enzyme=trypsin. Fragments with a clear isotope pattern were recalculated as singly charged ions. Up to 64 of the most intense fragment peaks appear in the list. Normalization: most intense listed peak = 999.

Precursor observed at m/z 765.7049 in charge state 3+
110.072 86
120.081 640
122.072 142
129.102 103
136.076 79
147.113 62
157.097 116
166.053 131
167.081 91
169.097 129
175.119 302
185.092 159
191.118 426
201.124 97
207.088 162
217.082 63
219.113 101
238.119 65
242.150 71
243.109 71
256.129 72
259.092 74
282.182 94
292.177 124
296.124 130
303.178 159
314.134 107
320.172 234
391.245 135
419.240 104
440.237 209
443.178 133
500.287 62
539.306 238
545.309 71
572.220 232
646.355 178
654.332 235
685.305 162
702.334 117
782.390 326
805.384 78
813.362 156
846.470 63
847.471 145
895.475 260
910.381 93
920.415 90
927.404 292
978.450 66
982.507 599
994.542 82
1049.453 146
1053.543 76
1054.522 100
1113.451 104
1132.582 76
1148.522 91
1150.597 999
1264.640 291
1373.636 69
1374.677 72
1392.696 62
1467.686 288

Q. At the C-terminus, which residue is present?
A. R, arginine.

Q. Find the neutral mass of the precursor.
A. First m/z − 1.00728, then × 3: 2294.093 Da.

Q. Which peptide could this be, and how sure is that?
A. AFPSEEELQNPASLQDVHQR
ID confidence: 0.99

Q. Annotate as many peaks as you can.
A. imm. H (110.072), imm. F (120.081), int PS-CO (157.097), int PS-H2O (167.081), int PA (169.097), y1 (175.119), int PS (185.092), a2 (191.118), int SL (201.124), int SE (217.082), b2 (219.113), int PAS-H2O (238.119), int LQ (242.150), int QN (243.109), int PAS (256.129), int EE (259.092), int PSE-H2O (296.124), y2 (303.178), int PSE (314.134), y3 (440.237), int PSEE (443.178), y4 (539.306), int PSEEE (572.220), y5 (654.332), int PSEEEL (685.305), y6 (782.390), y7 (895.475), y8 (982.507), y9 (1053.543), y10-H2O (1132.582), y10 (1150.597), y11 (1264.640), y12-H2O (1374.677), y12 (1392.696)